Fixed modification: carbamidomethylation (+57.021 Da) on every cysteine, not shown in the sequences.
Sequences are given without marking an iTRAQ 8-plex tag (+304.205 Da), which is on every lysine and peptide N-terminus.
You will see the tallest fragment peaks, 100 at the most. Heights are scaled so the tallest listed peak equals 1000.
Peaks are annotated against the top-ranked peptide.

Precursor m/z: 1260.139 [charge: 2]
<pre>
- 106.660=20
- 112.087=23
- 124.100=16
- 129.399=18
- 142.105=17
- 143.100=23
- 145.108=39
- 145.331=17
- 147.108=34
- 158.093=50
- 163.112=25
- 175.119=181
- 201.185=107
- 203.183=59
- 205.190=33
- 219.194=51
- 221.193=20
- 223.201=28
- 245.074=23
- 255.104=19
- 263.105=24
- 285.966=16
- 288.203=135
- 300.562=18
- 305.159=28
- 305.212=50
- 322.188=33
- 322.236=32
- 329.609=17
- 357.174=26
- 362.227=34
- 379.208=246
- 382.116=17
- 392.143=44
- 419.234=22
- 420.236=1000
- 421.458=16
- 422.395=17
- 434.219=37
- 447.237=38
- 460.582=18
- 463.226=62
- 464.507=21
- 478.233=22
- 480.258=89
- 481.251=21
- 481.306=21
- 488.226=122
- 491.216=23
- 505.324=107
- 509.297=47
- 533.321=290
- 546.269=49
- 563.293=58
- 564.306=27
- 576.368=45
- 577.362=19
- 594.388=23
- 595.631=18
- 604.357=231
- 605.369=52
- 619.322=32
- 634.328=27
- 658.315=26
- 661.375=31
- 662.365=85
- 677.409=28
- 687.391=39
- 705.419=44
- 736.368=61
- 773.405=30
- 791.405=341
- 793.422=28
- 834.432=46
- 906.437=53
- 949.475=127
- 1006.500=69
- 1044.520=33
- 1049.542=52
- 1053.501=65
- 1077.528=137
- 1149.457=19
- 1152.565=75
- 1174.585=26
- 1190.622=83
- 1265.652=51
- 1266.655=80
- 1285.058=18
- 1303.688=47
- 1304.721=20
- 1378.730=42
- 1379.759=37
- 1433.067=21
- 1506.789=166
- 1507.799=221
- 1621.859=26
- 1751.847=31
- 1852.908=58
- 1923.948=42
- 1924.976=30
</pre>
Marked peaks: 175.119 is y1 +R, 322.188 is y2 +F, 379.208 is y3 +G, 480.258 is y4 +T, 420.236 is b1 +D, 533.321 is b2 +L, 604.357 is b3 +A, 705.419 is b4 +T, 949.475 is b6 +EN[Deamidated], 1006.500 is b7 +G, 1077.528 is b8 +A, 1190.622 is b9 +L, 1303.688 is b10 +L, 158.093 is y1-NH3, 305.159 is y2-NH3, 463.226 is y4-NH3, 563.293 is y5-CH4SO, 662.365 is y6-CH4SO, 791.405 is y7-CH4SO, 1053.501 is y9-CH4SO, 1152.565 is y10-CH4SO, 1265.652 is y11-CH4SO, 1378.730 is y12-CH4SO, 1506.789 is y14-CH4SO, 687.391 is b4-H2O, 505.324 is a2, 576.368 is a3, 677.409 is a4, 1049.542 is a8, 245.074 is int(EN[Deamidated]), 357.174 is int(N[Deamidated]GAL), 392.143 is int(FDE), 491.216 is int(VFDE), 112.087 is imm(R-NH3), 305.212 is tag ion, 1507.799 is y14-CH4SO M+1
Call: DLATEN[Deamidated]GALLVFDEVM[Oxidation]TGFR - 98%
Modifications: deamidation on N6 and oxidation on M16; Chemical formula: C104[13C]7H175N26[15N]O37S; Monoisotopic mass: 2518.2568 Da; Share of listed intensity explained: 66%; Bond coverage: 13 of 19; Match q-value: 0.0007; Protein's organism: Phaeodactylum tricornutum; Precursor neutral mass: 2518.263 Da; Residues the ladder does not order: E5-N6, V11-M16

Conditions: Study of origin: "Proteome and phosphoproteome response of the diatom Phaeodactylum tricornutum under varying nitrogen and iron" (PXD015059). The material is from Phaeodactylum tricornutum. Recorded for this sample: material: cells. The sample was digested using trypsin. Spectra from LTQ Orbitrap Velos.